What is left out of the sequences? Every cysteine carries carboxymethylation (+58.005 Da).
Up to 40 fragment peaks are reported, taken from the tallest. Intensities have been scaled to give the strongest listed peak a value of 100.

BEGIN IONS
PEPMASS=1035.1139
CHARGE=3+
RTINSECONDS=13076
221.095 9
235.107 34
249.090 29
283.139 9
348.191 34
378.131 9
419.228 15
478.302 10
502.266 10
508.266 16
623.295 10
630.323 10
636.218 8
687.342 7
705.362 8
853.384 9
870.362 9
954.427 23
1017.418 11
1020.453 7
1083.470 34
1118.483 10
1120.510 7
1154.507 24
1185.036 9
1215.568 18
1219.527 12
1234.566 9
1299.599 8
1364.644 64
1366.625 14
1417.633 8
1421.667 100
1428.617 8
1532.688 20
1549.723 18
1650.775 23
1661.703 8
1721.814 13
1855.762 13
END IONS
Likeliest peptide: M(+15.99)TEEEVETVLAGHEDSN(+0.98)GCINYEAFLK, 85%
Modifications: oxidation on M1 and deamidation on N17 | Chemical formula: C131H199N31O52S2 | Intensity explained: 21% | Order not shown by the fragments: M1-T2, T8-V9, L10-A11, G12-H13, E14-D15, S16-N17, G18-E23, A24-K27
What each peak is: 478.302 [y4] | 1215.568 [y10] | 1417.633 [y12] | 1661.703 [y14] | 1855.762 [y16] | 1020.453 [y18^2] | 1120.510 [y20^2] | 1185.036 [y21^2] | 1234.566 [y22^2] | 249.090 [b2] | 378.131 [b3] | 636.218 [b5] | 221.095 [a2]

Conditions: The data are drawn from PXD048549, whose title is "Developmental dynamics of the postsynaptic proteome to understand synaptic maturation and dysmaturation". Species in the dataset: Callithrix jacchus and Mus musculus. Sample details: health: normal; time: adult; extract: postsynaptic density fraction. The peptides result from digestion with trypsin. Instrument: Q Exactive HF-X, HCD.